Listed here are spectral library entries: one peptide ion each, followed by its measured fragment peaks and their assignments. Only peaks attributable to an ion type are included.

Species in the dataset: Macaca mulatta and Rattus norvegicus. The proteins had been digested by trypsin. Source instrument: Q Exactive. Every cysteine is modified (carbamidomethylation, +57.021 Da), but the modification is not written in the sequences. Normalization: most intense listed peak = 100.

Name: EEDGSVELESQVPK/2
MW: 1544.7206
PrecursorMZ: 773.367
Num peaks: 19
129.102 83 y1-H2O
130.086 20 y1-NH3
147.112 28 y1
187.106 14 internal-SV
226.153 17 y2-H2O
231.096 27 a2
241.080 45 b2-H2O
244.164 100 y2
259.089 24 b2
356.105 22 b3-H2O
413.126 18 b4-H2O
500.157 23 b5-H2O
558.324 24 y5
687.364 26 y6
800.449 37 y7
911.464 11 y8-H2O
929.485 58 y8
1028.556 23 y9
1287.619 14 y12
Probability correct: 99%